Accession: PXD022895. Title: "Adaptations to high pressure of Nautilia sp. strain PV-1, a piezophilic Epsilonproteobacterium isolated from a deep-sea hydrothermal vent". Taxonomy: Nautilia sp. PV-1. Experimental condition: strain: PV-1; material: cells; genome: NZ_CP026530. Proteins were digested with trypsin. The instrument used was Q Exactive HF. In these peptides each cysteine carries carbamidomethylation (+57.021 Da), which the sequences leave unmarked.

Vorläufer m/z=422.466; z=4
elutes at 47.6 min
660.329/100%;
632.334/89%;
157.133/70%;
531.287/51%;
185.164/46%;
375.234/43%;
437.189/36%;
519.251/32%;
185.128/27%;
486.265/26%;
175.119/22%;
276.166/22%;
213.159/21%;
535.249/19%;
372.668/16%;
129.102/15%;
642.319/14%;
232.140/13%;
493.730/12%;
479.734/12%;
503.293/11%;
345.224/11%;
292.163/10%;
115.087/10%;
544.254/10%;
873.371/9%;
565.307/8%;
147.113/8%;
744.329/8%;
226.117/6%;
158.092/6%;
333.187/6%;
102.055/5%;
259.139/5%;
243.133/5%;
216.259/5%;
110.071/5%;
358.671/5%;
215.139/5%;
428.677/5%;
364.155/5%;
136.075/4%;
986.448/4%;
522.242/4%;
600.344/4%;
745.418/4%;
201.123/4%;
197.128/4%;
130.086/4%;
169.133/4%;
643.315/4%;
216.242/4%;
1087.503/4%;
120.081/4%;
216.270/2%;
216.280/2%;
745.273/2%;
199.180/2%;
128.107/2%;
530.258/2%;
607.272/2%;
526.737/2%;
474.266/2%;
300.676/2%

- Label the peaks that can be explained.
  102.055	imm. E
110.071	imm. H
136.075	imm. Y
158.092	y1-NH3
175.119	y1
259.139	y2-NH3
276.166	y2
292.163	y5-NH3(2+)
300.676	y5(2+)
364.155	b6-NH3(2+)
372.668	b6(2+)
375.234	y3
428.677	b7-NH3(2+)
437.189	b7(2+)
486.265	y4-NH3
493.730	b8(2+)
503.293	y4
535.249	b9-H2O(2+)
544.254	b9(2+)
600.344	y5
607.272	b5
744.329	b6
873.371	b7
986.448	b8
1087.503	b9

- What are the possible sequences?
  #1 KGEEYHEITPQVTR - confident
Probable co-eluting peptide: VILGETGR [z=2] - b2 213.159, y2 232.140, y3 333.187, y5 519.251, y6 632.334, y7 745.418